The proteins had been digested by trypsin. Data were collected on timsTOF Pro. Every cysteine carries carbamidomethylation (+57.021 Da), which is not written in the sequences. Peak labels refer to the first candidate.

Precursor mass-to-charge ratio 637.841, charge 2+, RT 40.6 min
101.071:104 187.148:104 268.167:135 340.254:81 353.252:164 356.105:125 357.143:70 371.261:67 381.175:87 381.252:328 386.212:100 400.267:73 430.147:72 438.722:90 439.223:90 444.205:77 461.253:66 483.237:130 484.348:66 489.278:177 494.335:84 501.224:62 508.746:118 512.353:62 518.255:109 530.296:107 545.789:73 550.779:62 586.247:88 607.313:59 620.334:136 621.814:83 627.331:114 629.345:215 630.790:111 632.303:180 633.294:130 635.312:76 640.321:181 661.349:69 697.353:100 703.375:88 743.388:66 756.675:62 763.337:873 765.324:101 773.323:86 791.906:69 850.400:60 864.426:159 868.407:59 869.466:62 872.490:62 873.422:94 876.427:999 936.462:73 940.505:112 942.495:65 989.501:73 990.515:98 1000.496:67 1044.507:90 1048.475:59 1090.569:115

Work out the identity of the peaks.
518.255 y(4)
632.303 y(5) +N
763.337 y(6) +M
876.427 y(7) +I
438.722 y(7)++
989.501 y(8) +I
1090.569 y(9) +T
545.789 y(9)++
512.353 b(5)
501.224 y(4)-NH3
268.167 b(3)-H2O
381.252 b(4)-H2O
494.335 b(5)-H2O
484.348 a(5)
101.071 Imm-Q
439.223 y(7)++ isotope

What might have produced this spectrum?
1. IATIIMNQENK [0.99]